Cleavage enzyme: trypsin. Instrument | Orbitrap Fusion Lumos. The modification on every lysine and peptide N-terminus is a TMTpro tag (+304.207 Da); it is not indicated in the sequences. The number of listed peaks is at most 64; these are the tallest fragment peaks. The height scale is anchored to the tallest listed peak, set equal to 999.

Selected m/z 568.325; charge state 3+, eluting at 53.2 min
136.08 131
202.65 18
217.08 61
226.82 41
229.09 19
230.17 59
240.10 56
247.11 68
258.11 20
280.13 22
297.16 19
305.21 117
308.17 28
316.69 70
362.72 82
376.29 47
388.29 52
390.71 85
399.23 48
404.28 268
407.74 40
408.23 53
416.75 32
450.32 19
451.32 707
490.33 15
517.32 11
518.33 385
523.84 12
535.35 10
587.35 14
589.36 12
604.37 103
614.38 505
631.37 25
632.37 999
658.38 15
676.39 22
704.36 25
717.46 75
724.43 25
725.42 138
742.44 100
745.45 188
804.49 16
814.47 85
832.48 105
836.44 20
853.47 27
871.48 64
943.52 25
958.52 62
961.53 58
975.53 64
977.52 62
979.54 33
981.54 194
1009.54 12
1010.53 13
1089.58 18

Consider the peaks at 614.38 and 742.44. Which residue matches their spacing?
For a gap of 128.06, the match is glutamine (Q), with residue mass 128.06.

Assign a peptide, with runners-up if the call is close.
VNNLSEQYK
Estimated confidence: confident, 99%

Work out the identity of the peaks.
136.08: Y immonium
217.08: internal SE
229.09: internal NN
240.10: internal EQ-H2O
258.11: internal EQ
305.21: intact tag
376.29: a(1)
404.28: b(1)
451.32: y(1)
490.33: a(2)
518.33: b(2)
604.37: a(3)
614.38: y(2)
632.37: b(3)
717.46: a(4)
724.43: y(3)-H2O
725.42: y(3)-NH3
742.44: y(3)
745.45: b(4)
804.49: a(5)
814.47: b(5)-H2O
832.48: b(5)
853.47: y(4)-H2O
871.48: y(4)
943.52: b(6)-H2O
958.52: y(5)
961.53: b(6)
1089.58: b(7)

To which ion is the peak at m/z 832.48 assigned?
Ion b(5) is the peak at m/z 832.48: the first 5 residues (VNNLS), charge 1+.

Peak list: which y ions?
y1, y2, y3, y4 and y5.